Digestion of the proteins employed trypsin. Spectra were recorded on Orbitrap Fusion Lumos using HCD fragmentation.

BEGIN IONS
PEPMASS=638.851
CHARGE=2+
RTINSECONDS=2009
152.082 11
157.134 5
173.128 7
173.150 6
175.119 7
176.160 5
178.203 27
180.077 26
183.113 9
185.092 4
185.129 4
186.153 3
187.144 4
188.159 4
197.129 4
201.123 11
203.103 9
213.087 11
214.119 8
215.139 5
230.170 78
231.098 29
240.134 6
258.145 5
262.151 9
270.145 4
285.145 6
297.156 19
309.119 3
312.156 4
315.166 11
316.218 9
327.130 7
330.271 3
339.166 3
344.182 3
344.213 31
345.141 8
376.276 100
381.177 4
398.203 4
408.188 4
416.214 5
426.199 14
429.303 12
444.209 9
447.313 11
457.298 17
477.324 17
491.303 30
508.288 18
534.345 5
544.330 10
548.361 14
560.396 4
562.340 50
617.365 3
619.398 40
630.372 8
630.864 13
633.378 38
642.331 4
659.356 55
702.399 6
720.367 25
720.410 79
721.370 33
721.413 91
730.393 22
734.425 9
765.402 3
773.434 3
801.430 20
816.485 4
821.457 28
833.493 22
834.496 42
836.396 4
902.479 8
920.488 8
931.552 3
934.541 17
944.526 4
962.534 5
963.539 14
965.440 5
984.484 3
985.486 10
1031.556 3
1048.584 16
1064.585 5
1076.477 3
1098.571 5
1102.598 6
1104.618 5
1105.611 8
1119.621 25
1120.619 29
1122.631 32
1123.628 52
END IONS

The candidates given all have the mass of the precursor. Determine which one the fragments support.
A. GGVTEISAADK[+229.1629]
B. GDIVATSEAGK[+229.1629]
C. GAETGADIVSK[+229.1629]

GGVTEISAADK[+229.1629], choice A. Matched b and y ions: 10 for A, 4 for B and 1 for C.

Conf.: 0.99
Fragment ions:
y1	376.28
y2	491.30
y3	562.34
y4	633.38
y5	720.41
y6	833.49
y7	962.53
b3	214.12
b4	315.17
b5	444.21
y3-H2O	544.33
y5-H2O	702.40
y7-H2O	944.53
b4-H2O	297.16
b5-H2O	426.20
a5	416.21
internal GVT-H2O	240.13
internal GVT	258.15
internal TEI	344.18
internal SAAD	345.14
cleaved tag	230.17